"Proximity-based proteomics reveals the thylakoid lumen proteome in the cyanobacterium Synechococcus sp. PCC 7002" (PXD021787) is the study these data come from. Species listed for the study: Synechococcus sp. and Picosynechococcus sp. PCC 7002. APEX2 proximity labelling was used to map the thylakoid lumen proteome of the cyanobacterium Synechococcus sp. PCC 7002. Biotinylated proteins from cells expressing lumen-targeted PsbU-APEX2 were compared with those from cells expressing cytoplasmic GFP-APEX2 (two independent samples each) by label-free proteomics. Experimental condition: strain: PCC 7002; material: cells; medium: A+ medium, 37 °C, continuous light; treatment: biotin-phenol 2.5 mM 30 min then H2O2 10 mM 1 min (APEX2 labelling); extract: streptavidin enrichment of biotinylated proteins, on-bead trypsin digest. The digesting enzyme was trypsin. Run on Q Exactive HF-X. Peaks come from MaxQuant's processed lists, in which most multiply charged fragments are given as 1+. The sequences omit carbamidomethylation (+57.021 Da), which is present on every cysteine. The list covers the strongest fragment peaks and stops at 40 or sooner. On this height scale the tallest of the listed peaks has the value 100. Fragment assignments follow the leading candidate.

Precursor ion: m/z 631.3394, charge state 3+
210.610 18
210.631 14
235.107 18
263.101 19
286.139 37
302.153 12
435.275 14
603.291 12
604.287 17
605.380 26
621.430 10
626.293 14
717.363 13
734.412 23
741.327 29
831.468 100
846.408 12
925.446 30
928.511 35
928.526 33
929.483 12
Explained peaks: y3 = 435.275, y5 = 605.380, y6 = 734.412, y7 = 831.468, y8 = 928.526, b5-H2O = 603.291, b5-NH3 = 604.287, b5-H2O^2 = 302.153, b6-NH3 = 717.363, b7-NH3 = 846.408
Top candidate: QQINHLETPPEAVFIR
Probability: 90%
Also possible: none in contention
PTMs: none; Molecular formula: C85H134N24O25; Monoisotopic mass: 1890.9952 Da; Backbone bonds with an ion: 5 of 15; Protein: ATP synthase subunit b 2 (atpF3, B1XRK5); Protein positions: 166-181; Measured neutral mass: 1890.996 Da; Residues whose order the peaks leave open: Q1-T8, A12-V13, F14-R16